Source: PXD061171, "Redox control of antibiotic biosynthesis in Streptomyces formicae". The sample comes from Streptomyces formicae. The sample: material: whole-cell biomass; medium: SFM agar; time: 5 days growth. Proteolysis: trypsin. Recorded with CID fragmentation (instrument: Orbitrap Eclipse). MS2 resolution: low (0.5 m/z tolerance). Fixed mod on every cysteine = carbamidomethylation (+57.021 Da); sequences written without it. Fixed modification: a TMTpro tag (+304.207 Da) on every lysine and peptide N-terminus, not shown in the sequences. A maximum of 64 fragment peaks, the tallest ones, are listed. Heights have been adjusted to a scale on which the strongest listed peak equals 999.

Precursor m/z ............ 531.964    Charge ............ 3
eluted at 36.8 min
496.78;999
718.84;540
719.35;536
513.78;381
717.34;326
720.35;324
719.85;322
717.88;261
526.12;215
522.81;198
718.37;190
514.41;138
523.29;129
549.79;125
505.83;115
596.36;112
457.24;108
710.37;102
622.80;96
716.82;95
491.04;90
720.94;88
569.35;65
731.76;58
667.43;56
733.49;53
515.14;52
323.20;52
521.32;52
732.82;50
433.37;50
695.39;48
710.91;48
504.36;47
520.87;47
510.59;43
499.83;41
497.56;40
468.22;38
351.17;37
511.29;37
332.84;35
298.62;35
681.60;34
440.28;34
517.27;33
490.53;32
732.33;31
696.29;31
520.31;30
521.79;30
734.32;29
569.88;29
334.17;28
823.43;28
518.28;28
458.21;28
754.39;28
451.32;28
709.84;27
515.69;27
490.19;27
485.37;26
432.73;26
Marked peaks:
526.12,parent-H2O+++
596.36,b2
457.24,y4
710.37,b10++
491.04,y9-H2O++ or b6++
667.43,b3
468.22,b1
458.21,y4 isotope
754.39,b4
Proposed peptide: YQASQVRPQGR (high, 85%); else something else (very low, 15%)
Chemical formula: C62[13C]7H113N21[15N]2O20; Theoretical neutral mass: 1592.8708 Da; Intensity explained: 11%; Order taken from the database: Q5-R7, P8-G10